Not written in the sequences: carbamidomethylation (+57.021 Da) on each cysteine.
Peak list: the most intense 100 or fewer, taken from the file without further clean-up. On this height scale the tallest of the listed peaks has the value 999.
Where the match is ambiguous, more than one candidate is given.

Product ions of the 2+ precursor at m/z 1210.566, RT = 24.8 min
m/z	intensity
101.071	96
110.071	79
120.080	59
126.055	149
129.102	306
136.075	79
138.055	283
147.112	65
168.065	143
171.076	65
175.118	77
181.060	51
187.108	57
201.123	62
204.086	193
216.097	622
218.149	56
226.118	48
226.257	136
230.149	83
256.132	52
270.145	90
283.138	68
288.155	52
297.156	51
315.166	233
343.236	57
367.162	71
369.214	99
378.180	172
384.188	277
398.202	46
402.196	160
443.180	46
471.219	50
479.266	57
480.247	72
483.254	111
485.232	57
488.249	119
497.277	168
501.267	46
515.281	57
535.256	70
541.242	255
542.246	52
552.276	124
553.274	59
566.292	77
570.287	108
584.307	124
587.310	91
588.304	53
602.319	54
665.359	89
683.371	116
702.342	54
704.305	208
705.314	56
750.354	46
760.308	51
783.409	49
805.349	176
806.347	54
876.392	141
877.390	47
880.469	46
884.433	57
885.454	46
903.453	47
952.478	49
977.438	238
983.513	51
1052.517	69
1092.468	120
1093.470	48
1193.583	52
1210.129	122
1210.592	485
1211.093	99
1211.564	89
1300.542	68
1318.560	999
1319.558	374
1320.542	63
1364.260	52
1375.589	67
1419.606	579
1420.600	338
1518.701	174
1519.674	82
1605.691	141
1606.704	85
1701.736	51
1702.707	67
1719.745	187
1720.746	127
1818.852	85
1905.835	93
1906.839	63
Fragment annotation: 147.112 = y1, 218.149 = y2, 378.180 = y3, 541.242 = y4, 704.305 = y5, 805.349 = y6, 876.392 = y7, 977.438 = y8, 1092.468 = y9, 1318.560 = y11, 1419.606 = y12, 1719.745 = y15, 1905.835 = y17, 216.097 = b2, 315.166 = b3, 402.196 = b4, 515.281 = b5, 602.319 = b6, 129.102 = y1-H2O, 201.123 = y2-NH3, 1300.542 = y11-H2O, 1701.736 = y15-H2O, 1702.707 = y15-NH3, 297.156 = b3-H2O, 384.188 = b4-H2O, 497.277 = b5-H2O, 584.307 = b6-H2O, 683.371 = b7-H2O, 983.513 = b10-H2O, 187.108 = int(VS), 270.145 = int(SLS-H2O), 288.155 = int(SLS), 443.180 = int(TPED), 101.071 = Q immonium, 136.075 = Y immonium, 542.246 = y4 iso1, 705.314 = y5 iso1, 806.347 = y6 iso1, 877.390 = y7 iso1, 1093.470 = y9 iso1, 1319.558 = y11 iso1, 1420.600 = y12 iso1, 1720.746 = y15 iso1, 1906.839 = y17 iso1
Peptide: SQVSLSVSNVTPEDTATYYCAK
Conf.: firm, 98%
Other candidates: none close
PTMs: only the fixed ones
Formula: C103H162N26O39S
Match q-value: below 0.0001
Observed mass: 2419.117 Da
Order not shown by the fragments: S1-Q2, S8-V10, P12-E13

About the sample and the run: Digestion: trypsin. Instrument of acquisition: Orbitrap Exploris 480.